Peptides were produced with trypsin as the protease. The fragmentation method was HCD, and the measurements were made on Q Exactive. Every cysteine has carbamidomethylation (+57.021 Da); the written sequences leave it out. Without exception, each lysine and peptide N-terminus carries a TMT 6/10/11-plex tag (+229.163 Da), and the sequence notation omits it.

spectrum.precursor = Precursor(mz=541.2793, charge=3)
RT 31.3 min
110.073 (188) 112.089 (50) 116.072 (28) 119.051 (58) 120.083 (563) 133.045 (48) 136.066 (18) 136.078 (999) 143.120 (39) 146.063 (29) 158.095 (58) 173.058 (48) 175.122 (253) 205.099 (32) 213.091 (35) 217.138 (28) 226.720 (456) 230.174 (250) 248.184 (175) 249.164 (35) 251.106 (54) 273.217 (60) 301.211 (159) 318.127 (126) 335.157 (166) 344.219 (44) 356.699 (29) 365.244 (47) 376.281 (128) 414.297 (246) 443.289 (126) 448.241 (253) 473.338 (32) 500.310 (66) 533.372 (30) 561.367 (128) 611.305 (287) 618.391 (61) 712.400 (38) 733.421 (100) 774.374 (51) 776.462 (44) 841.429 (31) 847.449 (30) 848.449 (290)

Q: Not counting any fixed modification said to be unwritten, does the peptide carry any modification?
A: No, none.

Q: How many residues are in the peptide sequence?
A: Peptide length = 11 residues.

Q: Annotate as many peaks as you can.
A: 175.122 y1 +R; 335.157 y2 +C; 448.241 y3 +I; 611.305 y4 +Y; 774.374 y5 +Y; 301.211 b1 +A; 414.297 b2 +L; 561.367 b3 +F; 618.391 b4 +G; 733.421 b5 +D; 848.449 b6 +D; 158.095 y1-NH3; 318.127 y2-NH3; 273.217 a1; 533.372 a3; 173.058 GD internal; 205.099 FG internal; 112.089 imm R-NH3; 120.083 imm F; 133.045 imm C(cam); 136.078 imm Y; 230.174 whole tag

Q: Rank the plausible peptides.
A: ALFGDDYYICR (99%)

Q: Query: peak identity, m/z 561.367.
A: m/z 561.367 = b3; the first 3 residues (ALF), charge 1+.

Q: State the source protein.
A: soluble epoxide hydrolase (At4g02340, A0A178V3C7), residues 143 to 153 (other genes whose proteins hold it: 1).

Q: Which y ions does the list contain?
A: y1, y2, y3, y4 and y5.